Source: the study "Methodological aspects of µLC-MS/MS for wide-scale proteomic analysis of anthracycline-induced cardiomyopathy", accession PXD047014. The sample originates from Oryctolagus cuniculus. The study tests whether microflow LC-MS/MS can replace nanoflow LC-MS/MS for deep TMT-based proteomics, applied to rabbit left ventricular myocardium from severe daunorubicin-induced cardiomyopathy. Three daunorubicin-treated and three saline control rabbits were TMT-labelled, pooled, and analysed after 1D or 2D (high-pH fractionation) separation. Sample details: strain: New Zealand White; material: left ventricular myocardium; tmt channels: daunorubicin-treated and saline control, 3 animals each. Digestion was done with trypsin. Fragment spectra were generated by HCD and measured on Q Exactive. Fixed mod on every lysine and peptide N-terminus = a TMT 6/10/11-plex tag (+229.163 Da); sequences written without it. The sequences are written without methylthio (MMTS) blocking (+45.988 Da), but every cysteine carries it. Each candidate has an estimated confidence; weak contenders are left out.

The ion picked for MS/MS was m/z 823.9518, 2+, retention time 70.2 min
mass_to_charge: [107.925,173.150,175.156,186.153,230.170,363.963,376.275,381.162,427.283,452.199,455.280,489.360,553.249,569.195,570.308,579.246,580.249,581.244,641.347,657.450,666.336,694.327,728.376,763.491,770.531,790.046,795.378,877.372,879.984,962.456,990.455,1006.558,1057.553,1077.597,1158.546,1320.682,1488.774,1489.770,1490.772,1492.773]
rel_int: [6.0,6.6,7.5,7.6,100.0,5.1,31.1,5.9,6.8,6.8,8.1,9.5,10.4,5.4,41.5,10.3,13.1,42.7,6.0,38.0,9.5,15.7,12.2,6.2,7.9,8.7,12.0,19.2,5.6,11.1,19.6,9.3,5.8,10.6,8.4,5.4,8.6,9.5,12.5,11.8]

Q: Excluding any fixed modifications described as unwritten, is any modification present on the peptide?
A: None.

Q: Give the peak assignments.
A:
- tag ion, 230.170
- b3, 570.308
- y4, 657.450
- y1, 376.275
- b7, 990.455
- b6, 877.372
- b5, 728.376
- a7, 962.456
- y8, 1077.597
- y2, 489.360
- y7, 1006.558
- b9, 1158.546
- b2, 455.280
- y5, 770.531
- a2, 427.283
- b4, 641.347
- y10, 1320.682

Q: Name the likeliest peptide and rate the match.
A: PQDASCLPALK
Reliability: 99%

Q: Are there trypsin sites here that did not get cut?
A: Missed cleavages: none.